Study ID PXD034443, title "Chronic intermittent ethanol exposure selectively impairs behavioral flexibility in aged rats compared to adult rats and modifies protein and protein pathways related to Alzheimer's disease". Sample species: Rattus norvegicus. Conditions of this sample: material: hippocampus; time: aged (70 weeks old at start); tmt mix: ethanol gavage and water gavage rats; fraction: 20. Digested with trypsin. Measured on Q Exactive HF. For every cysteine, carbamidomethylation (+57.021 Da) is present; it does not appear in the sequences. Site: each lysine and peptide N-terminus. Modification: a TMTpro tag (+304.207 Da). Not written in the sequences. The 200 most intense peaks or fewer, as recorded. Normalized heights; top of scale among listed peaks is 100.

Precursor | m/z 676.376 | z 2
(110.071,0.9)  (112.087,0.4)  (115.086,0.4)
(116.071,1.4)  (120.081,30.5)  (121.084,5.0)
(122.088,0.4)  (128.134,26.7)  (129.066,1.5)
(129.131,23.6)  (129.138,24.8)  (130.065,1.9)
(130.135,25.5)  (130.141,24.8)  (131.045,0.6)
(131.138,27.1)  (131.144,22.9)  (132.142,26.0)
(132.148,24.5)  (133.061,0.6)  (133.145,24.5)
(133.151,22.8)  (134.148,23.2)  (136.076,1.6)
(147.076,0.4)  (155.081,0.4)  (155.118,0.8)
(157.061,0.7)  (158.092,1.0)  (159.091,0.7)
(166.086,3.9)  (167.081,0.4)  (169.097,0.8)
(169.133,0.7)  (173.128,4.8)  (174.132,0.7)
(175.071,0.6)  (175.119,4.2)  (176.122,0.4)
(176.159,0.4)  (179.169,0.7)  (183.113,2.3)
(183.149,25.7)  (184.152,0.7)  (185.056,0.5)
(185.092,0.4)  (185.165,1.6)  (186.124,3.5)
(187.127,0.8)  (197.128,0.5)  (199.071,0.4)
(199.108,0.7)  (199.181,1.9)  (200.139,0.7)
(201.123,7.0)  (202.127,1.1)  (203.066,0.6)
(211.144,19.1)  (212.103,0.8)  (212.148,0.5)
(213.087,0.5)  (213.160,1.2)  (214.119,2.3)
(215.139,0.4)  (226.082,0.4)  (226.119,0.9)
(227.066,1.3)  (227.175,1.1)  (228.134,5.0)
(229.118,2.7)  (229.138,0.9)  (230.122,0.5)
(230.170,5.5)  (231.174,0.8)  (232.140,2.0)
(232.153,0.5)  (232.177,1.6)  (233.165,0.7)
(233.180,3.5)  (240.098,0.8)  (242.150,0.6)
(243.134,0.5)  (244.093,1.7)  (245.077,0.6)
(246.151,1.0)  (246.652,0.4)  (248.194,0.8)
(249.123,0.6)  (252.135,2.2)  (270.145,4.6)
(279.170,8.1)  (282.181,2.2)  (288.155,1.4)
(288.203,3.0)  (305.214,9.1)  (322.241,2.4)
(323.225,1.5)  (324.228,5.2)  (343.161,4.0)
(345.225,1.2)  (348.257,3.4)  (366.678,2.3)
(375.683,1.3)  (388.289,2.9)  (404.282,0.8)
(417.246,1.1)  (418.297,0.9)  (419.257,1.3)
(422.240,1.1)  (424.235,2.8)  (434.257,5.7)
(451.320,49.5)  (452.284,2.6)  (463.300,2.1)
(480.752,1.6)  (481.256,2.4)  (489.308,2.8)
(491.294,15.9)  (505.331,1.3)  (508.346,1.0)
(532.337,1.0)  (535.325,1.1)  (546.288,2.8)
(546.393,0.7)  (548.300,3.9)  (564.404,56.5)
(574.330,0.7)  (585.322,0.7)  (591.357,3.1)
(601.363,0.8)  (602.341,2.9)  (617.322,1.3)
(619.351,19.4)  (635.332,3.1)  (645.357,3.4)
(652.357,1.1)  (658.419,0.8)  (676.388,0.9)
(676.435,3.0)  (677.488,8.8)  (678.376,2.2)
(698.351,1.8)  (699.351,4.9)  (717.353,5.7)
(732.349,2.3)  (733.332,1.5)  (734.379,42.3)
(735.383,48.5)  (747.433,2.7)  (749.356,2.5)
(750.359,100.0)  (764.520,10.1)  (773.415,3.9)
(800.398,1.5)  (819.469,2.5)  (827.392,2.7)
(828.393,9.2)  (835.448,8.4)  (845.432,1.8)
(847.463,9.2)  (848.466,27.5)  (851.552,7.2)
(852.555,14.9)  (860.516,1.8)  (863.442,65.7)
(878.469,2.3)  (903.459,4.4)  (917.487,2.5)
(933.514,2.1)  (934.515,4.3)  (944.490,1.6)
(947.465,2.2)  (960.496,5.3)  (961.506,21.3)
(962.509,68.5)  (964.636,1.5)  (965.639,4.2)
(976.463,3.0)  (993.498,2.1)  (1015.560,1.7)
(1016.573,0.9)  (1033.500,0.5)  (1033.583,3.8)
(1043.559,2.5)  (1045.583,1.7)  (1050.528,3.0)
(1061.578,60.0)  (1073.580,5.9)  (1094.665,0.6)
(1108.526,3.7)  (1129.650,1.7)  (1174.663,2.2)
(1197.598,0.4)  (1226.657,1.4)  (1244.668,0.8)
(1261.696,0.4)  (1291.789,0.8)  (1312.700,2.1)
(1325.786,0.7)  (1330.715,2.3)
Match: ENSDIPILF (confident)
Calculated monoisotopic mass: 1350.7356 Da
Explained intensity: 42%
Bond coverage: 8 of 8
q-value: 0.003
Source protein: Lysophospholipase D GDPD1 (Gdpd1, Q0VGK4)
Organism: Rattus norvegicus
Precursor neutral mass: 1350.737 Da
Peptide ends: one end was not made by the enzyme
Annotation: imm(F) (120.08) | imm(F) 13C (121.08) | imm(F) 13C2 (122.09) | reporter ion (128.13) | reporter ion (129.13) | reporter ion (129.14) | reporter ion (130.14) | reporter ion (130.14) | reporter ion (131.14) | reporter ion (131.14) | reporter ion (132.14) | reporter ion (132.15) | reporter ion (133.15) | reporter ion (133.15) | reporter ion (134.15) | y1 (166.09) | y2 (279.17) | tag ion (305.21) | internal IPI (324.23) | b1 (434.26) | y4 (489.31) | b2 (548.30) | b3-H2O (617.32) | b3 (635.33) | b4-H2O (732.35) | b4-NH3 (733.33) | b4 (750.36) | a5 (835.45) | b5-H2O (845.43) | b5 (863.44) | b6 (960.50) | a7 (1045.58) | b7 (1073.58)